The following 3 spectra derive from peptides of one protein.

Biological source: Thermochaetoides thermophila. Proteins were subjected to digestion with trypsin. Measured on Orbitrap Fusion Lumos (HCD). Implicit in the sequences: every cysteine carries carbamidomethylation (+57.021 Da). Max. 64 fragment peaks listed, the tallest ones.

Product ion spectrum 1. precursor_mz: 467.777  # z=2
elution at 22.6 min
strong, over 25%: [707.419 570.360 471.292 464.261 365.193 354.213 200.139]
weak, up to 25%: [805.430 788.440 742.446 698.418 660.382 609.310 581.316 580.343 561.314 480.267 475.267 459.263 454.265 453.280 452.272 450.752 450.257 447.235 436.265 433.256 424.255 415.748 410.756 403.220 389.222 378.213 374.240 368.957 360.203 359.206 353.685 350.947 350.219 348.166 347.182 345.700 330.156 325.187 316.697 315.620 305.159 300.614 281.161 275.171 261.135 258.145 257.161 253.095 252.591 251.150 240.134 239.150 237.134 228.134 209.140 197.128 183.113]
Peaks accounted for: internal-VP (197.128) | a2 (200.139) | internal-HV-CO (209.140) | b2 (228.134) | internal-HV (237.134) | internal-IH (251.150) | y2-H2O (257.161) | y2-NH3 (258.145) | y2 (275.171) | b5 2+ (281.161) | internal-PVQ (325.187) | y6-NH3 2+ (345.700) | b3-H2O (347.182) | b3-NH3 (348.166) | internal-IHV (350.219) | y6 2+ (354.213) | b3 (365.193) | y3 (374.240) | y7 2+ (410.756) | internal-VPVQ (424.255) | internal-HVPV (433.256) | a4 (436.265) | b4-NH3 (447.235) | y4-H2O (453.280) | y4-NH3 (454.265) | precursor-NH3 2+ (459.263) | b4 (464.261) | y4 (471.292) | b5 (561.314) | y5 (570.360) | b6 (660.382) | y6 (707.419) | b7 (788.440)
Proposed peptides:
- NIHVPVQK: 99%

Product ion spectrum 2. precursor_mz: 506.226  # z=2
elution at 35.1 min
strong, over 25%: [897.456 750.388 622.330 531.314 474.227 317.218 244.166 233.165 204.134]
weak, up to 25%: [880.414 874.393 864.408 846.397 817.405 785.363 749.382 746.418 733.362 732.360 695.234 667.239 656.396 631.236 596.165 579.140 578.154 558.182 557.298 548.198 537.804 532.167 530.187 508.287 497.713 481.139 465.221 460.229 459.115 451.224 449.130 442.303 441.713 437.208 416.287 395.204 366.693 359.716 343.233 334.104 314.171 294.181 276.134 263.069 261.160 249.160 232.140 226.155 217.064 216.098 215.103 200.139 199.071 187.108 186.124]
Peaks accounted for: y2-H2O (186.124) | y2-NH3 (187.108) | b2-CH4SO (199.071) | y2 (204.134) | b2 (263.069) | y3 (317.218) | y4 (416.287) | internal-DW[Dioxidation]D (449.130) | precursor-CH4SO 2+ (474.227) | b3 (481.139) | precursor-NH3 2+ (497.713) | y5 (531.314) | b4-CH4SO (532.167) | internal-DW[Dioxidation]DV (548.198) | b4-H2O (578.154) | b4 (596.165) | b5-CH4SO (631.236) | a5 (667.239) | b5 (695.234) | y6-NH3 (732.360) | y6 (749.382) | y7-H2O (846.397) | y7 (864.408)
Proposed peptides:
- M[Oxidation]DW[Dioxidation]DVLGK: 90%

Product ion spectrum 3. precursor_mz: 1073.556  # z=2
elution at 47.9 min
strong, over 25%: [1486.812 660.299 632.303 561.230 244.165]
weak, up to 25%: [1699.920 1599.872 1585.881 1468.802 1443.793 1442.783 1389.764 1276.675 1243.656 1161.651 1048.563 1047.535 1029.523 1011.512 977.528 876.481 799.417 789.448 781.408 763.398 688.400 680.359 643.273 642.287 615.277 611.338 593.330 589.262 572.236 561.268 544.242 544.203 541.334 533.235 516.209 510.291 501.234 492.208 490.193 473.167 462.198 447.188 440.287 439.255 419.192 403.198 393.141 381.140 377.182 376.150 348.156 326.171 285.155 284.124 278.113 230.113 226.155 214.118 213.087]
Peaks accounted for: internal-PD (213.087) | internal-NV (214.118) | y2-H2O (226.155) | y2 (244.165) | internal-YN (278.113) | b3 (284.124) | internal-PID (326.171) | internal-PDY (376.150) | internal-YNV (377.182) | internal-DYN (393.141) | a4 (419.192) | internal-PIDI (439.255) | y4 (440.287) | b4 (447.188) | internal-PDYN (490.193) | internal-DYNV (492.208) | internal-PIDIA (510.291) | a5 (533.235) | y5 (541.334) | b5-NH3 (544.203) | b5 (561.230) | internal-PDYNV (589.262) | internal-PIDIAT (611.338) | a6 (632.303) | b6-H2O (642.287) | b6-NH3 (643.273) | b6 (660.299) | y6 (688.400) | y7 (789.448) | y8 (876.481) | y9 (977.528) | y19-NH3 2+ (1029.523) | y10 (1048.563) | y11 (1161.651) | y12 (1276.675) | y13 (1389.764) | y14-H2O (1468.802) | y14 (1486.812) | y15 (1585.881) | y16 (1699.920)
Proposed peptides:
- APDYNVPIDIATSTFTPVPK: 99%

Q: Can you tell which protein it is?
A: NADH dehydrogenase [ubiquinone] iron-sulfur protein 4, mitochondrial (CTHT_0039340, G0S3Y7, Chaetomium thermophilum).

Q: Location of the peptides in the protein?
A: NIHVPVQK (37-44), APDYNVPIDIATSTFTPVPK (60-79), MDWDVLGK (129-136).

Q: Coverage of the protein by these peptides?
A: Out of 210 residues, 36; that is 17%.